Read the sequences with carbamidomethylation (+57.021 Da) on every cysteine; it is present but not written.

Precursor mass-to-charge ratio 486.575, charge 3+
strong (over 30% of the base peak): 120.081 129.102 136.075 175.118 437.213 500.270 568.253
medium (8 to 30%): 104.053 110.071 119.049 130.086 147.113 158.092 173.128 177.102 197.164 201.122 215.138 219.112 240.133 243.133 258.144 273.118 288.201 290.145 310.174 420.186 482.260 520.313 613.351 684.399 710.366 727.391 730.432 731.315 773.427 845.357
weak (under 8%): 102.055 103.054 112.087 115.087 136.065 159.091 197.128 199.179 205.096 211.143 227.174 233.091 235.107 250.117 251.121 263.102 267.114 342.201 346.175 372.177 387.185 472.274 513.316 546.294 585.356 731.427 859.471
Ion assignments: 175.118 (y1 +R); 290.145 (y2 +D); 437.213 (y3 +F); 219.112 (y3^2); 568.253 (y4 +M); 731.315 (y5 +Y); 845.357 (y6 +N); 258.144 (b2 +KE); 387.185 (b3 +E); 500.270 (b4 +L); 613.351 (b5 +L); 727.391 (b6 +N); 158.092 (y1-NH3); 273.118 (y2-NH3); 420.186 (y3-NH3); 240.133 (b2-H2O); 482.260 (b4-H2O); 710.366 (b6-NH3); 472.274 (a4); 585.356 (a5); 199.179 (int(LL-CO)); 215.138 (int(EL-CO)); 227.174 (int(LL)); 235.107 (int(FD-CO)); 243.133 (int(EL)); 263.102 (int(FD)); 372.177 (int(EEL)); 102.055 (E immonium); 104.053 (M immonium); 112.087 (R-NH3 immonium); 120.081 (F immonium); 136.075 (Y immonium)
Likeliest peptide: KEELLNYMFDR
Confidence in the match: firm, 99%
Competing matches: none close
Modified residues: none
Elemental formula: C65H100N16O20S
Calculated monoisotopic mass: 1456.7021 Da
Intensity explained: 68%
From protein: HM13 (MEDL_18272, A0A8S3RFK2)
Residues: 152-162
Organism: Mytilus edulis

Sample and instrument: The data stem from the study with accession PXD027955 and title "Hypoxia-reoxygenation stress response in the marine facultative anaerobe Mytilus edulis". The sample analysed here came from Mytilus edulis. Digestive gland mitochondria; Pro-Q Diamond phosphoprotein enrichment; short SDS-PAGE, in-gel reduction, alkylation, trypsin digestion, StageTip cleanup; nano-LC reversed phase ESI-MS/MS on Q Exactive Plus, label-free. Experimental condition: material: digestive gland mitochondria; extract: phosphoprotein enrichment; treatment: normoxic control. The peptides result from digestion with trypsin.